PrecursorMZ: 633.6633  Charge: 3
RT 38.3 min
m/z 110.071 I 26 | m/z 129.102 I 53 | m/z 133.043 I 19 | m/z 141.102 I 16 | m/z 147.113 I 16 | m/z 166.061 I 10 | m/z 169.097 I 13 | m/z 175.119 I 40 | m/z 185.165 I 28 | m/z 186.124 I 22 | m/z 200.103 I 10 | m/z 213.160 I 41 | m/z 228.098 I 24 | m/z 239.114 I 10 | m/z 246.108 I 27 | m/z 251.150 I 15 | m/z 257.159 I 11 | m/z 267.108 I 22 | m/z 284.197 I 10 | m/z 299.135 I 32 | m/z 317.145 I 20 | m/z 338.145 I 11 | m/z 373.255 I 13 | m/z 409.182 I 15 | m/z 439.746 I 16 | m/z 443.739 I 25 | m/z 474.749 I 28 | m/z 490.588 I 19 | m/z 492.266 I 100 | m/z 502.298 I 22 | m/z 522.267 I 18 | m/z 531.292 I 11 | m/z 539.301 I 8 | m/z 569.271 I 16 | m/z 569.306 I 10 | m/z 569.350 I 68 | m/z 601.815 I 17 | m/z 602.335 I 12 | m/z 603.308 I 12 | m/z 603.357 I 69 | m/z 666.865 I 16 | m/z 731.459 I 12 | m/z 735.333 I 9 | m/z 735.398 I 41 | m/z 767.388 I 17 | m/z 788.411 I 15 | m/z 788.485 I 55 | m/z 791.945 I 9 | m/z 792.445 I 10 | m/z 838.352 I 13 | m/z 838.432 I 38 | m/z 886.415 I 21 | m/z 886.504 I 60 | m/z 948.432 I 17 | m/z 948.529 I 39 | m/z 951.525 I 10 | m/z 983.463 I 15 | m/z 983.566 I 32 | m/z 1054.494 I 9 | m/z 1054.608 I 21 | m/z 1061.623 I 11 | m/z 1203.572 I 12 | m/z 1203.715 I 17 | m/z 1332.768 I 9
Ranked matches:
1) SGTALHEAALC(cam)GKTEVVR [99%]
Modifications: carbamidomethylation on C11; Formula: C79H135N25O27S; Precursor error: +0.0 ppm; Source protein: Caskin-1 (CASKIN1, Q8WXD9); Precursor neutral mass: 1897.968 Da; Order taken from the database: S1-T3, L5-E7, C11-T14
Peaks accounted for: 110.071 = immonium H; 133.043 = immonium C(cam); 175.119 = y1; 228.098 = b3-H2O; 246.108 = b3; 257.159 = y2-NH3; 299.135 = b4-H2O; 317.145 = b4; 338.145 = int HEA; 373.255 = y3; 409.182 = int HEAA; 474.749 = y8^2; 502.298 = y4; 531.292 = y9^2; 602.335 = y11^2

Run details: The sample derives from Homo sapiens. Recorded for this sample: clinical group: histologically normal; time: adult; material: frontal cortex; extract: basic reversed-phase peptide fractionation; method: basic reversed-phase fractionation, LTQ Orbitrap Elite; fraction: 20. Digest: trypsin. Fragmented using HCD.